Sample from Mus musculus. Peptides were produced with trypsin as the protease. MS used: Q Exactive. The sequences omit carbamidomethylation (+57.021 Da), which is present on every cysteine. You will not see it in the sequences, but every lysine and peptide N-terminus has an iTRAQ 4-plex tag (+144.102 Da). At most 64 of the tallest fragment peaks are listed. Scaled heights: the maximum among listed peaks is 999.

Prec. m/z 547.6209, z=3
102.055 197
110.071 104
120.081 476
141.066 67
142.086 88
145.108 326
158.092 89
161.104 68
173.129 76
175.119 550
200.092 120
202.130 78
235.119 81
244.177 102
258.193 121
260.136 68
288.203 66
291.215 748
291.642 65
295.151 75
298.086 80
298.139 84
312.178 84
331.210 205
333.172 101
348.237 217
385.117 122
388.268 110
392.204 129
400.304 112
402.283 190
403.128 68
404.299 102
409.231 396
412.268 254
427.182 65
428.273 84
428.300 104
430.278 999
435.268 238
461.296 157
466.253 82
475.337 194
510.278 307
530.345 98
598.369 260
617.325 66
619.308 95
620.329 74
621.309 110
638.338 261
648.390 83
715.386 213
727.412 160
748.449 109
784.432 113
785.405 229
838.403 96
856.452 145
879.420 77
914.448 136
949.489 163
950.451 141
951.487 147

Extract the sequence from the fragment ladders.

The precursor is at m/z 547.6209, its charge is 3+, and its neutral mass is 1639.841 Da.

y-ion ladder, read starting at the C-terminus, from H2O plus a proton (19.018):
y1 175.119: +156.101 = R
y2 312.178: +137.059 = H
y3 409.231: +97.053 = P
y4 510.278: +101.047 = T
y5 638.338: +128.060 = Q
y6 785.405: +147.067 = F
y7 914.448: +129.043 = E
Gap from the last y ion to MH+: 726.40 = an unresolved gap

The b series is read from the N-terminus and starts from a proton (1.007):
b1 244.177: +243.170 = V with the terminal +144.10
b2 331.210: +87.033 = S
b3 430.278: +99.068 = V
b5 598.369: +168.091 = tentatively A + P, order unknown
b6 727.412: +129.043 = E
b7 856.452: +129.040 = E

Putting the steps together: VSV{168.091}EEFQTPHR. This is not a full sequence.

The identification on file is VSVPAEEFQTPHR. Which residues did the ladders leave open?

168.091: PA, 168.090 by calculation
Its calculated mass is 1639.844 Da, and the precursor gives 1639.841.

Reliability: 99%
Marked peaks: 102.055 = immonium E; 110.071 = immonium H; 120.081 = immonium F; 145.108 = intact tag; 158.092 = y_1-NH3; 175.119 = y_1; 235.119 = int(PH); 244.177 = b_1; 295.151 = y_2-NH3; 298.139 = int(PAE); 312.178 = y_2; 331.210 = b_2; 392.204 = y_3-NH3; 402.283 = a_3; 409.231 = y_3; 412.268 = b_3-H2O; 427.182 = int(PAEE); 430.278 = b_3; 510.278 = y_4; 598.369 = b_5; 620.329 = y_5-H2O; 621.309 = y_5-NH3; 638.338 = y_5; 727.412 = b_6; 785.405 = y_6; 856.452 = b_7; 914.448 = y_7